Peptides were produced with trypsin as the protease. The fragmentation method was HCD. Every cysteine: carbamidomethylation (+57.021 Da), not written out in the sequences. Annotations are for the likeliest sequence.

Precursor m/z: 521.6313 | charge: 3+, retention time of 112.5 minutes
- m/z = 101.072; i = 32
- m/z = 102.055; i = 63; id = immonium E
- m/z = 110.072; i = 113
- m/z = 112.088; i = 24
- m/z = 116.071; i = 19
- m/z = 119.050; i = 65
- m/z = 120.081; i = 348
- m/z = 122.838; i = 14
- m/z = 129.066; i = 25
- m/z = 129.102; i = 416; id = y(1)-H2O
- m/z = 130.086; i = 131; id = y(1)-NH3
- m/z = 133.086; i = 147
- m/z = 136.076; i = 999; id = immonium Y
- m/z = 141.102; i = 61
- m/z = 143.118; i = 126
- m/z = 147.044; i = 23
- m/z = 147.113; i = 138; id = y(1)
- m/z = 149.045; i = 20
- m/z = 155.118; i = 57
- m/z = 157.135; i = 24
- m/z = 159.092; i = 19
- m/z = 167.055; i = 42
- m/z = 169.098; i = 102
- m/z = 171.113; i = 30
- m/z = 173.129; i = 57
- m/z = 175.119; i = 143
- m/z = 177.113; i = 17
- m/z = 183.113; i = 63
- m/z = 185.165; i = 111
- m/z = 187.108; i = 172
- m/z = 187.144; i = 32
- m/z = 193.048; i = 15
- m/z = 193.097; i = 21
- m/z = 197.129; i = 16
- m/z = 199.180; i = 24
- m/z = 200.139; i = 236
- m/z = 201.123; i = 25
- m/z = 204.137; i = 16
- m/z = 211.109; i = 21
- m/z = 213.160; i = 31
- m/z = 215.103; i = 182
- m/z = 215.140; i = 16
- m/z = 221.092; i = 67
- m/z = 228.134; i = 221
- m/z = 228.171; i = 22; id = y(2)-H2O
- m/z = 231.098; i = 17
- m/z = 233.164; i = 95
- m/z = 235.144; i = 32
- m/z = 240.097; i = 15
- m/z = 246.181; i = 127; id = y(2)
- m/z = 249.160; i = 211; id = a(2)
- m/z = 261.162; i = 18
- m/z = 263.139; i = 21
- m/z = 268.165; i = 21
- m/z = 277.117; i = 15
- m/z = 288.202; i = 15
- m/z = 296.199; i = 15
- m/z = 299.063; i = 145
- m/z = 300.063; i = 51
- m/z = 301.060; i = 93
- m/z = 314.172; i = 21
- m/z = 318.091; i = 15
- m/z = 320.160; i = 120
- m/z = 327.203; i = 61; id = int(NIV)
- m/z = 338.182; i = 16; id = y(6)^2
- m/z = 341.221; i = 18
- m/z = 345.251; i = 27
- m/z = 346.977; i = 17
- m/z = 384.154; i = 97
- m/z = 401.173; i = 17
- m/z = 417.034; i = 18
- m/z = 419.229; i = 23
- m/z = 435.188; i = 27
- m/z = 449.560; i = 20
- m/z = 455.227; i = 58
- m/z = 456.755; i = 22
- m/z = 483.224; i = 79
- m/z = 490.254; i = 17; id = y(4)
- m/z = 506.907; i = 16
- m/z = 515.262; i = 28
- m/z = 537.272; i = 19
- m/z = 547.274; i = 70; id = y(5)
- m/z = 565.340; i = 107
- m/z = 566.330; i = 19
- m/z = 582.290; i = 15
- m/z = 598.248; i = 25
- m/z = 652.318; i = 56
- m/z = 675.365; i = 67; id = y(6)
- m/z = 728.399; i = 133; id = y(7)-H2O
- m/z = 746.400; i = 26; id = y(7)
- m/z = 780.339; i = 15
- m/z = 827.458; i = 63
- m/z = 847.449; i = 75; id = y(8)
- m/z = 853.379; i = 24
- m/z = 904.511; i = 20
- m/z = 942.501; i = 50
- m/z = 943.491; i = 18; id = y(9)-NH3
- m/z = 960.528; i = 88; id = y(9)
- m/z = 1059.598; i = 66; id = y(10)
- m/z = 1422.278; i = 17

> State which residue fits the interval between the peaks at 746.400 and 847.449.
With a residue mass of 101.048, threonine (T) matches the gap of 101.049.

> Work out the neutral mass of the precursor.
It is 1561.872 Da, since (m/z − 1.00728) × 3 gives that value.

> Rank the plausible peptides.
YLNIVLTAKGDEVK
Conf.: almost certain, 99%

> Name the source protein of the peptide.
Conserved oligomeric Golgi complex subunit 1 (COG1, Q8WTW3), residues 815 to 828.

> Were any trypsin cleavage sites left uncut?
1, C-terminal to K9.

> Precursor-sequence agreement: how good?
Expected m/z 521.6311; deviation +0.3 ppm.

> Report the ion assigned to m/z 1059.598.
The signal at m/z 1059.598 is annotated y(10): the last 10 residues (VLTAKGDEVK), charge 1+.